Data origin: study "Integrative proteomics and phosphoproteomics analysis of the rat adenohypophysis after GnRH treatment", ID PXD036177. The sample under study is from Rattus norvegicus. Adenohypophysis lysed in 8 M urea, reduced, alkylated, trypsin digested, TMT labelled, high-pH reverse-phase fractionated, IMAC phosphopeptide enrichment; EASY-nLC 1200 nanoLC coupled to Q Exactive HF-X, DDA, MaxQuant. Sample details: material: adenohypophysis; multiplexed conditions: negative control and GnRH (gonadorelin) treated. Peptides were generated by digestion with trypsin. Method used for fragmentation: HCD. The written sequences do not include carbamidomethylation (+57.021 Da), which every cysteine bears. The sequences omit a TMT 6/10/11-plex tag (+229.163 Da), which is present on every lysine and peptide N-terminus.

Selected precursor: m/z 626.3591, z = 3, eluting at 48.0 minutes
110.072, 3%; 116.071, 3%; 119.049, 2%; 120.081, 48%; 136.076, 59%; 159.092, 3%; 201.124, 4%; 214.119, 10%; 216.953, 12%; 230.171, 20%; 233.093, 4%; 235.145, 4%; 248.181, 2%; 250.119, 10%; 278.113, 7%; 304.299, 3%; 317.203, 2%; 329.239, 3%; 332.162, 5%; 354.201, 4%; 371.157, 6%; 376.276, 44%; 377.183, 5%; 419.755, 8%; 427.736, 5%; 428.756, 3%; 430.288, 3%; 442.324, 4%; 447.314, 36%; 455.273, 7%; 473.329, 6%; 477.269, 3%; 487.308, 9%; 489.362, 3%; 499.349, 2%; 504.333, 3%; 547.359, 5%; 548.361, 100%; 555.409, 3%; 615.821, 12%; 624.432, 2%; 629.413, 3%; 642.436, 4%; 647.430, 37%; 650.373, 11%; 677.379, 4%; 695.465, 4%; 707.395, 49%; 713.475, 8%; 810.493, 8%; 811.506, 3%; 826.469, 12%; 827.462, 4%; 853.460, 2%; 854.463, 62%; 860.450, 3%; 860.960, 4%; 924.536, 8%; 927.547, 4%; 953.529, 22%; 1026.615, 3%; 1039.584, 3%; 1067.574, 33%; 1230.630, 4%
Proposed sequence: SLGYGFVNYVTAK, probability 99%
PTMs: only the fixed ones | Formula: C83[13C]8H139N17[15N]2O23 | Calculated mass: 1876.0500 Da | Cleavages seen: 12 of 12 | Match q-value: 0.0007 | Protein match: ELAV-like protein 1 (Elavl1, B5DF91)
Fragment assignments: 120.081: immonium F | 136.076: immonium Y | 201.124: int VT | 214.119: int VN | 230.171: cleaved tag | 250.119: int NY-CO | 278.113: int NY | 317.203: b1 | 376.276: y1 | 377.183: int VNY | 430.288: b2 | 447.314: y2 | 487.308: b3 | 548.361: y3 | 647.430: y4 | 650.373: b4 | 707.395: b5 | 810.493: y5 | 826.469: a6 | 854.463: b6 | 924.536: y6 | 953.529: b7 | 1039.584: a8 | 1067.574: b8 | 1230.630: b9